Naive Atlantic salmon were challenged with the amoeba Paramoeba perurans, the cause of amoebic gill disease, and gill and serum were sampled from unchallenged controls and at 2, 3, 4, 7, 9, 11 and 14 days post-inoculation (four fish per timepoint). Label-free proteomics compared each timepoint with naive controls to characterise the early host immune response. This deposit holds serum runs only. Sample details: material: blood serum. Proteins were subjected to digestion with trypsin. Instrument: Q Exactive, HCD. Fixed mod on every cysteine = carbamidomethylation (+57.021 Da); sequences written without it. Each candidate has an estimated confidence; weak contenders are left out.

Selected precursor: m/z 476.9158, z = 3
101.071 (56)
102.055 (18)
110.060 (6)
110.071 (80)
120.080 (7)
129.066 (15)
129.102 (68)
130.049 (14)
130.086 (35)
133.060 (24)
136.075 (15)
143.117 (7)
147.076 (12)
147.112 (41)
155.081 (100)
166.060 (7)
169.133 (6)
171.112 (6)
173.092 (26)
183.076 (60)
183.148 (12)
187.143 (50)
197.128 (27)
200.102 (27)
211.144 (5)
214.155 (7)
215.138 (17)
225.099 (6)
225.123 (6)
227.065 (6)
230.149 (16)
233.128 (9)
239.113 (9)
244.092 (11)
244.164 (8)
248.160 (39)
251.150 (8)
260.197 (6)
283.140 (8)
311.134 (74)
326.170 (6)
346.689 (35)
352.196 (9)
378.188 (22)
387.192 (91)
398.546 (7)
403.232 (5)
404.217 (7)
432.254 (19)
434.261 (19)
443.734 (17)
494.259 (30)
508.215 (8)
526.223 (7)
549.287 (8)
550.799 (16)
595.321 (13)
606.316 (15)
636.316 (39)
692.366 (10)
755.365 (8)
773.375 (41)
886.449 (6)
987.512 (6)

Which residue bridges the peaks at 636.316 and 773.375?
That is a gap of 137.059, so it matches histidine (H) (residue mass 137.059).

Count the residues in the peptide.
It has 13 residues.

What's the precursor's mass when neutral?
Using (m/z − 1.00728) × 3, the mass is 1427.726 Da.

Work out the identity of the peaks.
147.112 y1 +K; 248.160 y2 +T; 434.261 y4 +SV; 549.287 y5 +D; 636.316 y6 +S; 773.375 y7 +H; 387.192 y7++; 443.734 y8++ +I; 987.512 y9 +T; 494.259 y9++; 550.799 y10++ +L; 129.102 y1-H2O; 130.086 y1-NH3; 230.149 y2-H2O; 755.365 y7-H2O; 378.188 y7-H2O++; 606.316 y11-NH3++; 183.076 b2-H2O; 311.134 b3-H2O; 102.055 a1; 173.092 a2; 187.143 LT-CO internal; 197.128 LT-H2O internal; 200.102 AQ internal; 215.138 LT internal; 225.099 HS internal; 251.150 IH internal; 352.196 TIH internal; 101.071 imm. Q; 110.071 imm. H

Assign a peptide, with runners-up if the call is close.
  EAQLTIHSDSVTK, probability 0.99